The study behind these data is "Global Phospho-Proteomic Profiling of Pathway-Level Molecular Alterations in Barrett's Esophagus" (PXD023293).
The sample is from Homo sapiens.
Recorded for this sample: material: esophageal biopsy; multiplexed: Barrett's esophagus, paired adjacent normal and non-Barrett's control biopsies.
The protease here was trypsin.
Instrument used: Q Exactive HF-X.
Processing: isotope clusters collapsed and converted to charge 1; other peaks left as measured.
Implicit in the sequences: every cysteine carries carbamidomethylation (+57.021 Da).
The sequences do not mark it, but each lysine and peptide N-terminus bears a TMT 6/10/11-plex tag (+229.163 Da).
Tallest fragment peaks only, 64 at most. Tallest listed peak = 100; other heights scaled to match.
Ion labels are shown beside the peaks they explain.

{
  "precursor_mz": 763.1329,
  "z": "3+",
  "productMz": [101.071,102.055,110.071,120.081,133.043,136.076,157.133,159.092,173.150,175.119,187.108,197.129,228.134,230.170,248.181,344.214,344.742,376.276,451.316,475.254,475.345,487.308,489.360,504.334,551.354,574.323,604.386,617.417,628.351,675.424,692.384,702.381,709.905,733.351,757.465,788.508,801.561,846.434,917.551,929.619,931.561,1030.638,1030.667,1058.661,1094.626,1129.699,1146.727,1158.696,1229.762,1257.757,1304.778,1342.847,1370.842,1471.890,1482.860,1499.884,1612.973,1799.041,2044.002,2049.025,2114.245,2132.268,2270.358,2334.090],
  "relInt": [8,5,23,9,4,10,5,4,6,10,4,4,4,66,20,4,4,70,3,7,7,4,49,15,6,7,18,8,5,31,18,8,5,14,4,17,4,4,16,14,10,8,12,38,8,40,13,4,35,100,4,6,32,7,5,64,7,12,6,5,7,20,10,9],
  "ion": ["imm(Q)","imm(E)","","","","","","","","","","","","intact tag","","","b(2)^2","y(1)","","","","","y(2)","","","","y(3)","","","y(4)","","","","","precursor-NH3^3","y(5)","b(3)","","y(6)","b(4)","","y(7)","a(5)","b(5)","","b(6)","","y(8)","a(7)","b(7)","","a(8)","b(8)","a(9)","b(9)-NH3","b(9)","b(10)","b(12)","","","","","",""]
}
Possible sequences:
1) TKLQEAQLELADIK (0.99)
Mods: only the fixed ones; Formula: C94[13C]12H182N21[15N]3O30; Bond coverage: 12 of 13; Source protein: Protein phosphatase 1 regulatory subunit 12B (PPP1R12B, O60237); Residues: 898-911; Taxon: Homo sapiens; Neutral mass: 2286.377 Da; Order not fixed by the main ion series: T1-K2